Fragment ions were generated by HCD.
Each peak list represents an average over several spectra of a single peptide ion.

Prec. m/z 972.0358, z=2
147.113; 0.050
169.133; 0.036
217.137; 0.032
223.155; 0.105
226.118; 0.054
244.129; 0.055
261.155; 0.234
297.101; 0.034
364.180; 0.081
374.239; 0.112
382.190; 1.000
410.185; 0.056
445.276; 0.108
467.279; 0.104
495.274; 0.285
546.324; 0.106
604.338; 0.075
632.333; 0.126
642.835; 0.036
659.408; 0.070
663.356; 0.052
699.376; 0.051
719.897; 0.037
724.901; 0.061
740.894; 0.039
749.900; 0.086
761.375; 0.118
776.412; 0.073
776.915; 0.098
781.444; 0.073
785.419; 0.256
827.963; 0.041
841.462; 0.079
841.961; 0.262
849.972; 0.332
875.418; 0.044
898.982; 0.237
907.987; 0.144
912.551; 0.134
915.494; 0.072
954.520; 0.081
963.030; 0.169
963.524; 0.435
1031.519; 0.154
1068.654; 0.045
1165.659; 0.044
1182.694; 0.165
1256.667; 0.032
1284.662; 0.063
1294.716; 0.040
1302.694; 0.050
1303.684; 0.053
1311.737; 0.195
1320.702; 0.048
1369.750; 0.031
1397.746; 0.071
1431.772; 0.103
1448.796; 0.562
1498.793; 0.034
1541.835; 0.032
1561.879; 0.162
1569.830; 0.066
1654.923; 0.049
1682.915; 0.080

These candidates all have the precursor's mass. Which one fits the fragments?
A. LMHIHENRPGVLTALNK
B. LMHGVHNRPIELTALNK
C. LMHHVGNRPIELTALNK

A (LMHIHENRPGVLTALNK). Per candidate, the matched b and y ions number 33 for A, 22 for B and 23 for C.

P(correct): 99%
Peak identities: b(3) = 382.190 | y(13) = 1448.796 | precursor-NH3(2+) = 963.524 | y(15)(2+) = 849.972 | b(4) = 495.274 | b(15)(2+) = 841.961 | b(14)(2+) = 785.419 | b(16)(2+) = 898.982 | y(2) = 261.155 | y(12) = 1311.737 | precursor-H2O(2+) = 963.030 | y(11) = 1182.694 | y(14) = 1561.879 | b(8) = 1031.519 | y(9) = 912.551 | b(5) = 632.333 | b(6) = 761.375 | y(3) = 374.239 | y(4) = 445.276 | y(5) = 546.324 | a(4) = 467.279 | y(13)-NH3 = 1431.772 | b(14)-H2O(2+) isotope = 776.915 | b(13)(2+) = 749.900 | b(3)-H2O = 364.180 | b(15) = 1682.915 | y(15)-NH3(2+) = 841.462 | a(5) = 604.338 | y(14)(2+) = 781.444 | b(14)-H2O(2+) = 776.412 | y(16)(2+) = 915.494 | b(12) = 1397.746 | y(6) = 659.408 | b(14) = 1569.830 | b(11) = 1284.662 | y(13)(2+) = 724.901 | y(2)-NH3 = 244.129 | b(12)(2+) = 699.376 | y(1) = 147.113 | a(15) = 1654.923 | y(10) = 1068.654 | b(7) = 875.418 | y(11)-NH3 = 1165.659 | y(12)-NH3 = 1294.716 | b(13)-H2O(2+) = 740.894 | b(11)(2+) = 642.835 | b(13) = 1498.793 | a(14) = 1541.835 | a(11) = 1256.667 | a(2) = 217.137 | a(12) = 1369.750